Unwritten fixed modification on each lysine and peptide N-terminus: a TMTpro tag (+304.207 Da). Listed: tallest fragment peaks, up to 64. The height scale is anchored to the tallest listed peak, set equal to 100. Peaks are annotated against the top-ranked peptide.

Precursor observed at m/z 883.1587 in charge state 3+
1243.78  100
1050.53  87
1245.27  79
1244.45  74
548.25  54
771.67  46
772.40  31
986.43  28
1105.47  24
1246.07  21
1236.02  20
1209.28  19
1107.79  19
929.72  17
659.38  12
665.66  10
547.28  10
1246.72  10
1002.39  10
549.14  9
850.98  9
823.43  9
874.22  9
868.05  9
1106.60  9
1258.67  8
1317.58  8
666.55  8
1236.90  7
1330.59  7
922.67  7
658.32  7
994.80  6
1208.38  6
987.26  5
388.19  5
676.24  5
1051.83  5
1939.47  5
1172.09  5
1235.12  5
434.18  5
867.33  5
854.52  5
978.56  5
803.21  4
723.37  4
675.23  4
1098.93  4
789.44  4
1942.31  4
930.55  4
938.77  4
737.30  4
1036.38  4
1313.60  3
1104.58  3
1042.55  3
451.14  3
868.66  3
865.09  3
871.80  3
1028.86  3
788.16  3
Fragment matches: 451.14: y1; 547.28: b2; 548.25: y2; 549.14: y2 iso1; 659.38: y9 2+; 665.66: b9 2+; 675.23: b3; 676.24: y3; 737.30: y10 2+; 771.67: b11 2+; 789.44: y4; 803.21: b4; 823.43: y12 2+; 874.22: b5; 929.72: b14 2+; 986.43: b15 2+; 1002.39: b6; 1050.53: b16 2+; 1105.47: y7; 1106.60: y7 iso1; 1107.79: y17 2+; 1313.60: b9-NH3; 1317.58: y9; 1330.59: b9
Putative peptide: ELQQAQTARPDSTQIQPK
Est. probability: 99%
Modified residues: only the fixed ones; Chemical formula: C101[13C]14H193N29[15N]4O37; Calculated mass: 2646.4586 Da; Precursor error: -1.6 ppm; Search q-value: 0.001; From protein: PIH1 domain-containing protein 1 (Pih1d1, Q9CQJ2); Species: Mus musculus; Precursor neutral mass: 2646.454 Da

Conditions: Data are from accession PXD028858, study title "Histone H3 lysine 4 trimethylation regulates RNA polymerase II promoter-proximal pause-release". The specimen is from Mus musculus. Cell lysates immunoprecipitated with anti-RNAPII (8WG16) or IgG, on-bead trypsin/LysC digestion, TMTpro labelling, pooled, high-pH reversed-phase fractionation into 4 fractions plus unfractionated; nanoAcquity LC on Orbitrap Fusion Lumos. Conditions of this sample: strain: E14 embryonic stem cells, DPY30-mAID; material: cells; extract: immunoprecipitate; mixed conditions: vehicle (DMSO) 0 h and auxin 8 h; anti-RNA polymerase II and IgG control pull-downs. The sample was digested using trypsin. Which instrument and fragmentation? Orbitrap Fusion Lumos and CID. Fragments were measured at unit resolution, so match them within 0.5 m/z.